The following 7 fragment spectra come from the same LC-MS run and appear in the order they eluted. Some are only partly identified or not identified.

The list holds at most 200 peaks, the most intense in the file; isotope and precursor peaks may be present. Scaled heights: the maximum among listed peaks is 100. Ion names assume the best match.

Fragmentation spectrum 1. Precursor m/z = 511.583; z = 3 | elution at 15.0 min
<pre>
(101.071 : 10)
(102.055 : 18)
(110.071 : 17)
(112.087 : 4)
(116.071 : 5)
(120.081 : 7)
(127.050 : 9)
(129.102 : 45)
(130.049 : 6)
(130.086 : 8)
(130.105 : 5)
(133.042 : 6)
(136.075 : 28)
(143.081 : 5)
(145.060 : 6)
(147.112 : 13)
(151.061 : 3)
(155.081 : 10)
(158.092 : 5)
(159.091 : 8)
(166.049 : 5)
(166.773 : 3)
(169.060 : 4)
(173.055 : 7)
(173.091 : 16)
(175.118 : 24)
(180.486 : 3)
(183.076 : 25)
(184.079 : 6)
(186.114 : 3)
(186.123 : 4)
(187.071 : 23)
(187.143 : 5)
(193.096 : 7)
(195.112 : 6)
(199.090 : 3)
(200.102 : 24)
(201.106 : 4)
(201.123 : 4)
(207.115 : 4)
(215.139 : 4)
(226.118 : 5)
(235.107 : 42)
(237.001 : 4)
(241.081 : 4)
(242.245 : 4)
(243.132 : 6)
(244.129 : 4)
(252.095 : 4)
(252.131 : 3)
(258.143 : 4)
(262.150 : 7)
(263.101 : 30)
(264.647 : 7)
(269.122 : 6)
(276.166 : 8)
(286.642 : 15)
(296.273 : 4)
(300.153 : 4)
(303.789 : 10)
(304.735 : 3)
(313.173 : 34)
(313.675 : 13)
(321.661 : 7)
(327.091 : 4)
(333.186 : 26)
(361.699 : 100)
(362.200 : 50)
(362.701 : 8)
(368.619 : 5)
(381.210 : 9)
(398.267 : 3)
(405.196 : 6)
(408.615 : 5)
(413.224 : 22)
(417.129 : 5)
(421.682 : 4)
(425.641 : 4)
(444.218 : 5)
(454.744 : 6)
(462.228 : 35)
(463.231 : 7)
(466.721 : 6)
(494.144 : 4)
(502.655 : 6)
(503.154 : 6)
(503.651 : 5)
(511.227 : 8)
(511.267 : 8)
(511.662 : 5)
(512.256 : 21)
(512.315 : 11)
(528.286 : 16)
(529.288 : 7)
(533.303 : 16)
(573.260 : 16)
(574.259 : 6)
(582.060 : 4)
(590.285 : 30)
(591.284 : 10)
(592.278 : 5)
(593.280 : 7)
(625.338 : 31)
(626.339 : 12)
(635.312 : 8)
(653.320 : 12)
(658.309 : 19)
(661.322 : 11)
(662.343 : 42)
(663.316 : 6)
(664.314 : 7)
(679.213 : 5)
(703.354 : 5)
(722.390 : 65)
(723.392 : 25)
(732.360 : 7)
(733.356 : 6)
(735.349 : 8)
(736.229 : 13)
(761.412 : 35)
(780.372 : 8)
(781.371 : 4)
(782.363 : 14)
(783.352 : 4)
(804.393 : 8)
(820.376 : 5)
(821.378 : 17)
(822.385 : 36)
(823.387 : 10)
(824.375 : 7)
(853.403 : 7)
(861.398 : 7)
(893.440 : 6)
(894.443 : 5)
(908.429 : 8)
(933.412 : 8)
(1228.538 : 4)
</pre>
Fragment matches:
m/z 175.12: y1
m/z 262.15: y2
m/z 333.19: y3
m/z 462.23: y4
m/z 590.29: y5
m/z 661.32: y6
m/z 732.36: y7
m/z 861.40: y8
m/z 158.09: y1-NH3
m/z 444.22: y4-H2O
m/z 573.26: y5-NH3
m/z 286.64: y5-H2O^2+
m/z 183.08: b2-H2O
m/z 653.32: b6-H2O
m/z 782.36: b7-H2O
m/z 783.35: b7-NH3
m/z 853.40: b8-H2O
m/z 102.06: a1
m/z 173.09: a2
m/z 101.07: Imm-Q
m/z 112.09: Imm-R-NH3
m/z 184.08: b2-H2O iso1
m/z 463.23: y4 iso1
m/z 574.26: y5-NH3 iso1
m/z 591.28: y5 iso1
m/z 733.36: y7 iso1
Proposed peptide: EANDKLEAAQEASR via the M+1 peak
Match confidence: firm

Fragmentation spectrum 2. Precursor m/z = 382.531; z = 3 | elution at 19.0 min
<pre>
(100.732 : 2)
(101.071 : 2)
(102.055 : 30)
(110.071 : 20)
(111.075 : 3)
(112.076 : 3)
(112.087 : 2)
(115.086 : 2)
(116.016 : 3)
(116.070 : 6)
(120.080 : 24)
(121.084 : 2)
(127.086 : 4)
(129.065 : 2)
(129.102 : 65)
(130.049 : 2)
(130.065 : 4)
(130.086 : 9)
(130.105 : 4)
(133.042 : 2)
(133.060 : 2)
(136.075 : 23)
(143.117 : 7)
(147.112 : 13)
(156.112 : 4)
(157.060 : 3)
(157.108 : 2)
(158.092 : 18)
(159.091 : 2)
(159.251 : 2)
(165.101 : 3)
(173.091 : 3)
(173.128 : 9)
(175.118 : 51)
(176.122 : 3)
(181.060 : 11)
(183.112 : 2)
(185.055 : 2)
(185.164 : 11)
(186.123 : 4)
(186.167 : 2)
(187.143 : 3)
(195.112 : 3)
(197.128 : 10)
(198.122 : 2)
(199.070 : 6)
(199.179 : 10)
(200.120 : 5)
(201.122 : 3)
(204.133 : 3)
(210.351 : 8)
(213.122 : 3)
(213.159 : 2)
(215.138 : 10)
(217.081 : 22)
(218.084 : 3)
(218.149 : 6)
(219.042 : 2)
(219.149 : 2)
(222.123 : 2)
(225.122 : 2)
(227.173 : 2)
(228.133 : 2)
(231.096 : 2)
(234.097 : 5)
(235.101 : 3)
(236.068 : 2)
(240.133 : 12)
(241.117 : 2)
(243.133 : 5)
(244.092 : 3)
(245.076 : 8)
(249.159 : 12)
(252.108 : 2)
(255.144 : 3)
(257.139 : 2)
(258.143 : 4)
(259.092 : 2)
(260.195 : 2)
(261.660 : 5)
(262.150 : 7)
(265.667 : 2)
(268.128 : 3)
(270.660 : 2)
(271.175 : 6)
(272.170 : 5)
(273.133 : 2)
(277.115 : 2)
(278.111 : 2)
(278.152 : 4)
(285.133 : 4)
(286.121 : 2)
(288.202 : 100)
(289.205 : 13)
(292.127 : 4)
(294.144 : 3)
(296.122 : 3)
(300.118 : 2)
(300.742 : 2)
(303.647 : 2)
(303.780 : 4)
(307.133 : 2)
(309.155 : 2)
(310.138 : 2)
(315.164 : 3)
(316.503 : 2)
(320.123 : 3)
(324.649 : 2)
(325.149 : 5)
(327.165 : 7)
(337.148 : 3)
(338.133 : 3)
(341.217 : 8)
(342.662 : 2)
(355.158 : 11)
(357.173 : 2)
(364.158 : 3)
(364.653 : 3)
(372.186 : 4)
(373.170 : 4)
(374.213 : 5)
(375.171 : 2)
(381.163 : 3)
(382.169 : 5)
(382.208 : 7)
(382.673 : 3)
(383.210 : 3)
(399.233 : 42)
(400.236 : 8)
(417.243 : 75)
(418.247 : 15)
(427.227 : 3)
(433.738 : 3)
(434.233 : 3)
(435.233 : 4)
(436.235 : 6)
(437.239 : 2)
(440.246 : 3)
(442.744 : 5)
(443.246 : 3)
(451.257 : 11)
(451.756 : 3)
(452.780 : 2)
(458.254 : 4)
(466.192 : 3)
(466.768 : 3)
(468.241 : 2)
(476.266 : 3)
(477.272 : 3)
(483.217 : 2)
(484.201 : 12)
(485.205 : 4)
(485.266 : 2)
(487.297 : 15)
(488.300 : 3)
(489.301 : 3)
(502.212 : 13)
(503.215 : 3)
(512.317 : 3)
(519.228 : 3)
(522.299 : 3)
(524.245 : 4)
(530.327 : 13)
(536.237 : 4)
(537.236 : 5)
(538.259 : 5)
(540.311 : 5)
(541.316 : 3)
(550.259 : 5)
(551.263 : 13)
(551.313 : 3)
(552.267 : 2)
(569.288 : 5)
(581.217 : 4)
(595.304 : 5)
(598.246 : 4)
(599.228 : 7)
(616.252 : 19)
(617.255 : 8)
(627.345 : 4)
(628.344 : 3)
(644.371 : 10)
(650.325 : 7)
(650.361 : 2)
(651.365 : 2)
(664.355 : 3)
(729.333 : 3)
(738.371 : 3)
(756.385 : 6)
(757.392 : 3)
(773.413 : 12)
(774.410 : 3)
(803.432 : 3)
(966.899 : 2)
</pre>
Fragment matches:
m/z 175.12: y1
m/z 288.20: y2
m/z 417.24: y3
m/z 530.33: y4
m/z 265.67: y4^2+
m/z 644.37: y5
m/z 773.41: y6
m/z 451.26: y7^2+
m/z 245.08: b2
m/z 373.17: b3
m/z 502.21: b4
m/z 616.25: b5
m/z 729.33: b6
m/z 157.11: y1-H2O
m/z 158.09: y1-NH3
m/z 271.18: y2-NH3
m/z 399.23: y3-H2O
m/z 200.12: y3-H2O^2+
m/z 512.32: y4-H2O
m/z 627.35: y5-NH3
m/z 756.39: y6-NH3
m/z 442.74: y7-NH3^2+
m/z 355.16: b3-H2O
m/z 484.20: b4-H2O
m/z 598.25: b5-H2O
m/z 599.23: b5-NH3
m/z 300.12: b5-NH3^2+
m/z 217.08: a2
m/z 215.14: int(LE-CO)
m/z 225.12: int(LE-H2O)
m/z 228.13: int(NL)
m/z 240.13: int(EK-H2O)
m/z 243.13: int(LE)
m/z 244.09: int(EN)
m/z 258.14: int(EK)
m/z 357.17: int(ENL)
m/z 372.19: int(KEN)
m/z 485.27: int(KENL)
m/z 102.06: Imm-E
m/z 112.09: Imm-R-NH3
m/z 176.12: y1 iso1
m/z 218.08: a2 iso1
m/z 289.21: y2 iso1
m/z 400.24: y3-H2O iso1
m/z 418.25: y3 iso1
m/z 443.25: y7-NH3^2+ iso1
m/z 451.76: y7^2+ iso1
m/z 485.21: b4-H2O iso1
m/z 503.22: b4 iso1
m/z 617.26: b5 iso1
m/z 628.34: y5-NH3 iso1
m/z 757.39: y6-NH3 iso1
m/z 774.41: y6 iso1
Proposed peptide: DEKENLEIR
Match confidence: firm

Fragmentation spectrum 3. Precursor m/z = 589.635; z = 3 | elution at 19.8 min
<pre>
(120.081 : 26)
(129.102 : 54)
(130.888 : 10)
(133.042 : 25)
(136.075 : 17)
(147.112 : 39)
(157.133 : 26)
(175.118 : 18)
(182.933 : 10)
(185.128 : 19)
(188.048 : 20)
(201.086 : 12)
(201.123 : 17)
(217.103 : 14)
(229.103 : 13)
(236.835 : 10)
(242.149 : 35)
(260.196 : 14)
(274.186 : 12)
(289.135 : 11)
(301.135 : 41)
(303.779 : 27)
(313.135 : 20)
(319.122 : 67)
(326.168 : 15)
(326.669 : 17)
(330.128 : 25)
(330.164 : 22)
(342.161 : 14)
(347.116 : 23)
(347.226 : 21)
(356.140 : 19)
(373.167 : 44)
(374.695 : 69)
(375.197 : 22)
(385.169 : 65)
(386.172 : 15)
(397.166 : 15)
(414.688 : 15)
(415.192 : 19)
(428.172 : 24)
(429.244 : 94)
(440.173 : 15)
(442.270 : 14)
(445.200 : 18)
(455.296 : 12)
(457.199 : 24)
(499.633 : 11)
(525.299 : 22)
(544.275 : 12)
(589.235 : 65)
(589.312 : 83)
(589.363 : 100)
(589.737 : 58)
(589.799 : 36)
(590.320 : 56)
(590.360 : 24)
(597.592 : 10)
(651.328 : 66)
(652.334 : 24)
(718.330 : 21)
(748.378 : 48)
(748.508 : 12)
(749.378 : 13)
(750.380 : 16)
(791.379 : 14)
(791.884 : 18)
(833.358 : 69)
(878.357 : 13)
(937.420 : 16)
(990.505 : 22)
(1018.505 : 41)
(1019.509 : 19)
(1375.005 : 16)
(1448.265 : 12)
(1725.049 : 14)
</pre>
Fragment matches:
m/z 175.12: y1
m/z 651.33: y6
m/z 326.17: y6^2+
m/z 748.38: y7
m/z 374.70: y7^2+
m/z 791.38: y14^2+
m/z 185.13: b2
m/z 442.27: b4
m/z 1018.51: b9
m/z 157.13: a2
m/z 120.08: Imm-F
m/z 326.67: y6^2+ iso1
m/z 375.20: y7^2+ iso1
m/z 652.33: y6 iso1
m/z 749.38: y7 iso1
m/z 791.88: y14^2+ iso1
m/z 1019.51: b9 iso1
Proposed peptide: AITRPMFSNPPNHGAR via the M+1 peak
Match confidence: fair

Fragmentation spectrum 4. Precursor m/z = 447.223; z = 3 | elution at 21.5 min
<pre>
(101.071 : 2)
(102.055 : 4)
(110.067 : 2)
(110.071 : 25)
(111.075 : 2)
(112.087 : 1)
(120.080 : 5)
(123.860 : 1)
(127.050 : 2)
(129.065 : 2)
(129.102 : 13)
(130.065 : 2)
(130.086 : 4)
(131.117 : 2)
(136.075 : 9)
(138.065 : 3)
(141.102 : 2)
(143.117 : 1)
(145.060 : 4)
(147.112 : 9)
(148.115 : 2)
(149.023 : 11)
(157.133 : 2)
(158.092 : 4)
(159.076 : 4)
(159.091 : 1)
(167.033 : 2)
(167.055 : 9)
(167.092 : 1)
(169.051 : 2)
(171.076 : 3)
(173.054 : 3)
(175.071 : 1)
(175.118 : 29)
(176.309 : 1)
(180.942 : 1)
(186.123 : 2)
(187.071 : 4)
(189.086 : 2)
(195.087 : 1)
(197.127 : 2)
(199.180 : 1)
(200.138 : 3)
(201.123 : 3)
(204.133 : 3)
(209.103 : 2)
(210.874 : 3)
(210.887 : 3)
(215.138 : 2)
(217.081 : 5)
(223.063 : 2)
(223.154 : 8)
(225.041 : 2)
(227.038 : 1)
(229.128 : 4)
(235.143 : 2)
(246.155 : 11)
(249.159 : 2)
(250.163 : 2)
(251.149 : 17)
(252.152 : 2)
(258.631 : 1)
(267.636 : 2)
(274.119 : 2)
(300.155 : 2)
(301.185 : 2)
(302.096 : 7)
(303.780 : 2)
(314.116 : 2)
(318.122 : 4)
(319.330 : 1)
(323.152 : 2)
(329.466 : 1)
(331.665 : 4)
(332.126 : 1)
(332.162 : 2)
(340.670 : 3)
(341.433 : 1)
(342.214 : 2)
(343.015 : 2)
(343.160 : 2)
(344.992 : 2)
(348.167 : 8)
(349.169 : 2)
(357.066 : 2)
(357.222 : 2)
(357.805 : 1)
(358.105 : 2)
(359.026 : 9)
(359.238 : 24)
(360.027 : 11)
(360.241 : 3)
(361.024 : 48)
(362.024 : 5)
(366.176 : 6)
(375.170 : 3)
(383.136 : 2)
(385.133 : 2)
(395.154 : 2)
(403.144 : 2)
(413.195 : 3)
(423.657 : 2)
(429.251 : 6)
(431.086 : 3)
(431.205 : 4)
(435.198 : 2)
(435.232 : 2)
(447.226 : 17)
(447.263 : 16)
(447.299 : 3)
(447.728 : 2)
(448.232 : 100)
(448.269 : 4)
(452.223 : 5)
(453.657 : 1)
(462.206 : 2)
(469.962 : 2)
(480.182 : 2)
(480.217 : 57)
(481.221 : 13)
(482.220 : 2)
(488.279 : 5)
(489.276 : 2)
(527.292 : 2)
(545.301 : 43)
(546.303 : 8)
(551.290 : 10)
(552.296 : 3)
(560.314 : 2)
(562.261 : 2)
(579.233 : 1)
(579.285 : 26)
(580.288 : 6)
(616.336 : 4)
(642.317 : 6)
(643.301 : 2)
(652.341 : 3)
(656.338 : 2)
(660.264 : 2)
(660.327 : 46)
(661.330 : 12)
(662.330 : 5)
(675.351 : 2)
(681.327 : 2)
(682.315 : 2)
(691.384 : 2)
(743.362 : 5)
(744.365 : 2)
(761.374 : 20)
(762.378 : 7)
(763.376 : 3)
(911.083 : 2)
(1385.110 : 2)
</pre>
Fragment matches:
m/z 175.12: y1
m/z 246.16: y2
m/z 488.28: y4
m/z 545.30: y5
m/z 660.33: y6
m/z 761.37: y7
m/z 251.15: b2
m/z 366.18: b3
m/z 480.22: b4
m/z 579.29: b5
m/z 340.67: b6^2+
m/z 158.09: y1-NH3
m/z 229.13: y2-NH3
m/z 527.29: y5-H2O
m/z 642.32: y6-H2O
m/z 643.30: y6-NH3
m/z 743.36: y7-H2O
m/z 348.17: b3-H2O
m/z 462.21: b4-H2O
m/z 562.26: b5-NH3
m/z 331.67: b6-H2O^2+
m/z 223.15: a2
m/z 452.22: a4
m/z 551.29: a5
m/z 447.23: parent^3+
m/z 145.06: int(DG-CO)
m/z 173.05: int(DG)
m/z 189.09: int(TD-CO)
m/z 201.12: int(VT)
m/z 217.08: int(TD)
m/z 300.16: int(GE(me)V)
m/z 343.16: int(LDN)
m/z 110.07: Imm-H
m/z 112.09: Imm-R-NH3
m/z 111.08: Imm-H iso1
m/z 252.15: b2 iso1
m/z 349.17: b3-H2O iso1
m/z 481.22: b4 iso1
m/z 482.22: b4 iso2
m/z 546.30: y5 iso1
m/z 552.30: a5 iso1
m/z 580.29: b5 iso1
m/z 661.33: y6 iso1
m/z 662.33: y6 iso2
m/z 744.37: y7-H2O iso1
m/z 762.38: y7 iso1
m/z 763.38: y7 iso2
Proposed peptide: HLDNVTDGE(me)VAR
Match confidence: speculative

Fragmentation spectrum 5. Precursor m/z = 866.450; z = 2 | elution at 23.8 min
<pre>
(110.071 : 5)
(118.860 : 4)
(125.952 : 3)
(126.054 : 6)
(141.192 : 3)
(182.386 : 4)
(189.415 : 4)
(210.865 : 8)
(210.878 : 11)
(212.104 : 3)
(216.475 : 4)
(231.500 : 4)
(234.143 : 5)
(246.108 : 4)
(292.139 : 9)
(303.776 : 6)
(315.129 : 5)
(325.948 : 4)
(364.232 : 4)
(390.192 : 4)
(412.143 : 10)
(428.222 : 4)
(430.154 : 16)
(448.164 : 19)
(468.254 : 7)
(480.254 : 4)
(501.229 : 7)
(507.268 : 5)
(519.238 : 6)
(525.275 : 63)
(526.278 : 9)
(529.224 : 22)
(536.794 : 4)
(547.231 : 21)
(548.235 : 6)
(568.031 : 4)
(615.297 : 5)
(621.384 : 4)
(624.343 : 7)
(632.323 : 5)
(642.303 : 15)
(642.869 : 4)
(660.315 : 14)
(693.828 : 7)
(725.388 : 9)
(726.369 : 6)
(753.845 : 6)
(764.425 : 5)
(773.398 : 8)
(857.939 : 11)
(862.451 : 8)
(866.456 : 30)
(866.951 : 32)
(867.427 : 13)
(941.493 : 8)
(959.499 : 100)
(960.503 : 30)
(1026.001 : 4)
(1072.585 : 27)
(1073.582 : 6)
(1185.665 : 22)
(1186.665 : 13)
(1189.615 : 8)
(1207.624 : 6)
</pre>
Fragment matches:
m/z 234.14: y2
m/z 428.22: y3
m/z 525.28: y4
m/z 624.34: y5
m/z 725.39: y6
m/z 862.45: y7
m/z 959.50: y8
m/z 480.25: y8^2+
m/z 1072.59: y9
m/z 536.79: y9^2+
m/z 1185.67: y10
m/z 642.87: y11^2+
m/z 246.11: b3
m/z 448.16: b5
m/z 547.23: b6
m/z 660.32: b7
m/z 773.40: b8
m/z 1207.62: b12
m/z 507.27: y4-H2O
m/z 941.49: y8-H2O
m/z 315.13: b4-H2O
m/z 430.15: b5-H2O
m/z 529.22: b6-H2O
m/z 642.30: b7-H2O
m/z 1189.62: b12-H2O
m/z 519.24: a6
m/z 632.32: a7
m/z 857.94: parent-NH3^2+
m/z 292.14: int(PH(cam))
m/z 110.07: Imm-H
m/z 526.28: y4 iso1
m/z 548.24: b6 iso1
m/z 960.50: y8 iso1
m/z 1073.58: y9 iso1
m/z 1186.67: y10 iso1
Proposed peptide: SGTSDVILPHTVPH(cam)SK
Match confidence: good

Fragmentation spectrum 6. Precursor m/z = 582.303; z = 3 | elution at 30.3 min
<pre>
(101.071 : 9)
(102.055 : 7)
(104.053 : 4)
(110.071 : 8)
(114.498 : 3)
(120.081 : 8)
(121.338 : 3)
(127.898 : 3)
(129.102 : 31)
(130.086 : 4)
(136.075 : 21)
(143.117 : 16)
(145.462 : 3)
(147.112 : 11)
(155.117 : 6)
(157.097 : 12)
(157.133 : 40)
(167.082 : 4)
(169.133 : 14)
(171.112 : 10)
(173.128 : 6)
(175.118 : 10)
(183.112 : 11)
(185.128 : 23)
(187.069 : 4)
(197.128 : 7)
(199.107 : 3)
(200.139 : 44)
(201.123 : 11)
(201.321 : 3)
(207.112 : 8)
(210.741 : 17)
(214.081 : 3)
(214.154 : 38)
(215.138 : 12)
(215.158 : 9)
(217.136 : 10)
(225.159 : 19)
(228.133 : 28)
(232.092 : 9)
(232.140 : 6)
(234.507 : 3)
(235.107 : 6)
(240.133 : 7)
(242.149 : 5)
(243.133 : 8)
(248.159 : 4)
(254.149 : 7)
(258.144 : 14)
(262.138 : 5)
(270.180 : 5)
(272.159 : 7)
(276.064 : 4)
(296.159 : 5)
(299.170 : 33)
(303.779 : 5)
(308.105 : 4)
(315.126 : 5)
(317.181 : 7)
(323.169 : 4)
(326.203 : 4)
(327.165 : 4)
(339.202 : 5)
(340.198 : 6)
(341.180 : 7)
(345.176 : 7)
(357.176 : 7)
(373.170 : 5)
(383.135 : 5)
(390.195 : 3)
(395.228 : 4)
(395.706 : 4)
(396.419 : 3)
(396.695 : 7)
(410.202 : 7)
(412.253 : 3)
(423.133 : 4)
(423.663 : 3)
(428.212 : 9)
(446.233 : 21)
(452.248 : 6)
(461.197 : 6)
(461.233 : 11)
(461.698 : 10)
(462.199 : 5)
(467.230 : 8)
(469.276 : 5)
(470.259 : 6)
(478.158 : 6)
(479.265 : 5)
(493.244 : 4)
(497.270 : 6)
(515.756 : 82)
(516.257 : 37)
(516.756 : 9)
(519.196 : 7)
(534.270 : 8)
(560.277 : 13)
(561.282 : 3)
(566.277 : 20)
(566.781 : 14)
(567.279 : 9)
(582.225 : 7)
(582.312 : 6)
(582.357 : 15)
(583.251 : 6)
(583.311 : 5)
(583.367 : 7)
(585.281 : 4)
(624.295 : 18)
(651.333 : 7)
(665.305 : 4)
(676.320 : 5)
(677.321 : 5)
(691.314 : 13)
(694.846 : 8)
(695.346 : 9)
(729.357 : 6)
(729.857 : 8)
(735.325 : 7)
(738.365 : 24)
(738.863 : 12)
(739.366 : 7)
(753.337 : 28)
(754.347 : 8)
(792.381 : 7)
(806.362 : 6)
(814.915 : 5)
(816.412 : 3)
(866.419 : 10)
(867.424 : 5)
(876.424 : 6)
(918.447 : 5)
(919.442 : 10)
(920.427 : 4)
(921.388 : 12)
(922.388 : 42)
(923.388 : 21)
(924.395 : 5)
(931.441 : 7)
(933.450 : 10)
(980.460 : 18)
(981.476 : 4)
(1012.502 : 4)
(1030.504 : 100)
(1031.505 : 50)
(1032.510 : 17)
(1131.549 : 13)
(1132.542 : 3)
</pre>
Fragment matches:
m/z 175.12: y1
m/z 446.23: y4
m/z 560.28: y5
m/z 691.31: y6
m/z 876.42: y7
m/z 933.45: y8
m/z 467.23: y8^2+
m/z 1030.50: y9
m/z 515.76: y9^2+
m/z 1131.55: y10
m/z 566.28: y10^2+
m/z 651.33: y12^2+
m/z 694.85: y13^2+
m/z 738.37: y14^2+
m/z 157.10: b2
m/z 270.18: b3
m/z 1012.50: y9-H2O
m/z 729.36: y14-H2O^2+
m/z 729.86: y14-NH3^2+
m/z 339.20: b4-H2O
m/z 129.10: a2
m/z 214.08: int(SSG-H2O)
m/z 232.09: int(SSG)
m/z 240.13: int(GIS-H2O)
m/z 254.15: int(GLT-H2O)
m/z 258.14: int(GIS)
m/z 272.16: int(GLT)
m/z 340.20: int(PGK(cam))
m/z 345.18: int(GISS)
m/z 585.28: int(PGK(cam)MN)
m/z 104.05: Imm-M
m/z 516.26: y9^2+ iso1
m/z 516.76: y9^2+ iso2
m/z 561.28: y5 iso1
m/z 566.78: y10^2+ iso1
m/z 567.28: y10^2+ iso2
m/z 695.35: y13^2+ iso1
m/z 738.86: y14^2+ iso1
m/z 739.37: y14^2+ iso2
m/z 1031.51: y9 iso1
m/z 1032.51: y9 iso2
Proposed peptide: VGISSGLTPGK(cam)MNPSSR
Match confidence: good

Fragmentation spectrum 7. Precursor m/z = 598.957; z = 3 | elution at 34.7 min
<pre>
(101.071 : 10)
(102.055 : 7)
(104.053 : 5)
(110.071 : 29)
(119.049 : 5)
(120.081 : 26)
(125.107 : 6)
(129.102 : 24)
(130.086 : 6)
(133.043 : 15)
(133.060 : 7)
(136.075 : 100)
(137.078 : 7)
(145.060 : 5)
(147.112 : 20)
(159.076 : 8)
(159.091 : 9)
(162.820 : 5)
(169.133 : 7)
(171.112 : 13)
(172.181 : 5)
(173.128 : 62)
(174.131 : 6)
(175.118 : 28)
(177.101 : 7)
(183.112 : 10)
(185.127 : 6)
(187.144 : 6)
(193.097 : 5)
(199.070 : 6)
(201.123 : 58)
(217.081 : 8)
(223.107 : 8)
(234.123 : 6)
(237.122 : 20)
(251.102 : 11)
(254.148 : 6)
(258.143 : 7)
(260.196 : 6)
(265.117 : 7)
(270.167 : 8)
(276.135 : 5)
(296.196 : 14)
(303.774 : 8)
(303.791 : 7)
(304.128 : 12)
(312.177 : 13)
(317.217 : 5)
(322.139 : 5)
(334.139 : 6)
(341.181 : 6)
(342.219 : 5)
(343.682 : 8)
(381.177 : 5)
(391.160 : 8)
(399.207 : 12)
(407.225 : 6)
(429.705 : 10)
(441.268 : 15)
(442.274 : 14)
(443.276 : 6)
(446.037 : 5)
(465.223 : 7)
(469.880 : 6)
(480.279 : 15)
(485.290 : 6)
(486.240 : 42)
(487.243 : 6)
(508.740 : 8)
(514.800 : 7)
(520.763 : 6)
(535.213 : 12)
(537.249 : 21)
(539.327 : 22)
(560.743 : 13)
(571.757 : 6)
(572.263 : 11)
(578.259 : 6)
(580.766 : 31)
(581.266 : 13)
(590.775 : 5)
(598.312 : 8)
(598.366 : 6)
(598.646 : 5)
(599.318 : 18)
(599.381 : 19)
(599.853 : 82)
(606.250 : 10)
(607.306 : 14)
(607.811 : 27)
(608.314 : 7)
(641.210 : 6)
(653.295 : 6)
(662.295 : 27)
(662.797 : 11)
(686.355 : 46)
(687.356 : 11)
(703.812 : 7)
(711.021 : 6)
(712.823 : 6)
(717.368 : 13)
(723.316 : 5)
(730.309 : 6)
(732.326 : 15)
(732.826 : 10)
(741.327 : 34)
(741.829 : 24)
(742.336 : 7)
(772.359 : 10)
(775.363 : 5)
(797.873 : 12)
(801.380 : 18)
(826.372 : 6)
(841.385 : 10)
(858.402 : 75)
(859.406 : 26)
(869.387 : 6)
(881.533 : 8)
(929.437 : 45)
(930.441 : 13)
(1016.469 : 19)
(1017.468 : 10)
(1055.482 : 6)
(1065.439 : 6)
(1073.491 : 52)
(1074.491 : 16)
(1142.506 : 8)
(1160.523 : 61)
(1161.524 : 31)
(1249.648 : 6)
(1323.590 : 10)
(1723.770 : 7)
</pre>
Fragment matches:
m/z 175.12: y1
m/z 193.10: y3^2+
m/z 1016.47: y10
m/z 508.74: y10^2+
m/z 1073.49: y11
m/z 537.25: y11^2+
m/z 1160.52: y12
m/z 580.77: y12^2+
m/z 1323.59: y13
m/z 662.30: y13^2+
m/z 712.82: y14^2+
m/z 741.33: y15^2+
m/z 797.87: y16^2+
m/z 841.39: y17^2+
m/z 201.12: b2
m/z 826.37: y8-H2O
m/z 1055.48: y11-H2O
m/z 1142.51: y12-H2O
m/z 571.76: y12-H2O^2+
m/z 653.30: y13-H2O^2+
m/z 703.81: y14-H2O^2+
m/z 732.33: y15-H2O^2+
m/z 183.11: b2-H2O
m/z 296.20: b3-H2O
m/z 173.13: a2
m/z 145.06: int(SG)
m/z 159.08: int(GT)
m/z 171.11: int(LG)
m/z 223.11: int(YS-CO)
m/z 237.12: int(TY-CO)
m/z 251.10: int(YS)
m/z 258.14: int(SLG)
m/z 265.12: int(TY)
m/z 304.13: int(GTY-H2O)
m/z 322.14: int(GTY)
m/z 110.07: Imm-H
m/z 136.08: Imm-Y
m/z 137.08: Imm-Y iso1
m/z 174.13: a2 iso1
m/z 581.27: y12^2+ iso1
m/z 662.80: y13^2+ iso1
m/z 732.83: y15-H2O^2+ iso1
m/z 741.83: y15^2+ iso1
m/z 742.34: y15^2+ iso2
m/z 1017.47: y10 iso1
m/z 1074.49: y11 iso1
m/z 1161.52: y12 iso1
Proposed peptide: LSLGTYSGTAGDSLSGH(ox)R
Match confidence: speculative
Could also be: LSIGTYSGTAGDSLSGH(ox)R, speculative
I/L variants: identical fragment masses.

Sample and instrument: The sample is from Actinia fragacea. Digestion of the proteins employed trypsin. Acquired on Q Exactive HF with HCD.